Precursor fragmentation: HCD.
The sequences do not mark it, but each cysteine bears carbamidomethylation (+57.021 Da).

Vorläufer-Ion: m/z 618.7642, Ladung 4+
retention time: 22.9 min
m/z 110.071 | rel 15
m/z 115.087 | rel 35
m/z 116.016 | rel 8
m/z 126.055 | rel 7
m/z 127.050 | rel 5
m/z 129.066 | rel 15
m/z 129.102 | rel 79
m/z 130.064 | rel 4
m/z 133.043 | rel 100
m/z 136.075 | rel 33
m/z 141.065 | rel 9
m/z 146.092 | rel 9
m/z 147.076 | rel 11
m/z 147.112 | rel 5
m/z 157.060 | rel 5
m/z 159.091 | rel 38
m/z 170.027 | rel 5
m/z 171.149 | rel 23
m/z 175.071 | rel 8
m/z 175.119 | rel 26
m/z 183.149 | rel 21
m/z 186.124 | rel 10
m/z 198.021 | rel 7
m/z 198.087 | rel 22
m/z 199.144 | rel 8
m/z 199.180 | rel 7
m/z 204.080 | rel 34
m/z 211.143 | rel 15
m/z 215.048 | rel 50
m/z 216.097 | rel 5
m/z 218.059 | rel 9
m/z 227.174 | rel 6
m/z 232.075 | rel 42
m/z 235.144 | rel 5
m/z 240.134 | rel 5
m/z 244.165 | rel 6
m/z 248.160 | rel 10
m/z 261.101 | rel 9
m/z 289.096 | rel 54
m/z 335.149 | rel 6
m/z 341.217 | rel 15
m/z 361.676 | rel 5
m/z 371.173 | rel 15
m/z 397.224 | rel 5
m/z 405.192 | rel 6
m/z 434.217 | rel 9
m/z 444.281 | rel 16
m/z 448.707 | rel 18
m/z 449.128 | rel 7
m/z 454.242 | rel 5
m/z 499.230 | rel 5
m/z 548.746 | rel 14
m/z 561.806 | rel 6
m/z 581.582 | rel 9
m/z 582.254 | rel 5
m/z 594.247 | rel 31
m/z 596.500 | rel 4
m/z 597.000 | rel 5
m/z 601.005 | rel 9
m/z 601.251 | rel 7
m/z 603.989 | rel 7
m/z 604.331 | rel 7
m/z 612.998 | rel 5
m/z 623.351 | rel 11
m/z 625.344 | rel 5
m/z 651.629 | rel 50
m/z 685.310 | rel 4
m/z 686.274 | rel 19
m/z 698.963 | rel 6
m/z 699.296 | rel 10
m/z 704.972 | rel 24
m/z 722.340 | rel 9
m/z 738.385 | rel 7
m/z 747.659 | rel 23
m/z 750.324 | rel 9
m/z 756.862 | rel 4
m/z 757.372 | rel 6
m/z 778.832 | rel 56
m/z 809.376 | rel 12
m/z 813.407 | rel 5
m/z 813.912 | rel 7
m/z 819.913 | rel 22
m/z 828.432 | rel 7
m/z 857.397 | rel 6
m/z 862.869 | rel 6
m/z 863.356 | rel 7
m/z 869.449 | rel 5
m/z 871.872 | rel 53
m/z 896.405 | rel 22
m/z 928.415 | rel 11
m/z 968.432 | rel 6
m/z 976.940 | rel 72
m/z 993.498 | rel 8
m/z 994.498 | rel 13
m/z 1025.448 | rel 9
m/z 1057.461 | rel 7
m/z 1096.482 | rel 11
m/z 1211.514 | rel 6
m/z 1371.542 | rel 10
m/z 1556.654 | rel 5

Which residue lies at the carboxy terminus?
R, that is, arginine.

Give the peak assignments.
imm C(cam): 133.043
y16++: 976.940
y13++: 778.832
b3: 289.096
y14++: 871.872
y16+++: 651.629
b2: 232.075
imm W: 159.091
a2: 204.080
y4: 594.247
y1: 175.119
y17+++: 704.972
y19+++: 747.659
y7: 896.405
internal PL-CO: 183.149
y11++: 686.274
y7++: 448.707
internal GA: 129.066
internal CPL: 371.173
internal PL: 211.143
y9++: 548.746
y6: 809.376
y9: 1096.482
internal SS-CO: 147.076
y15++: 928.415
internal GK: 186.124
y11: 1371.542
a3: 261.101
y8: 1025.448
y3: 434.217
y5: 722.340
y14+++: 581.582
y20++++: 601.005
y12++: 750.324
internal CG: 218.059
internal SS: 175.071
y20++++ 13C: 601.251
y14-NH3++: 863.356
internal CGAC: 449.128
y16-NH3++: 968.432
y2: 335.149
y10: 1211.514
y14-H2O++: 862.869
y6++: 405.192
internal PLW: 397.224
internal PLWG: 454.242
y5++: 361.676
y13: 1556.654
internal SS-H2O: 157.060

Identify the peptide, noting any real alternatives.
#1 ACGACPLWGKCDAESSKCVCR, probability 0.99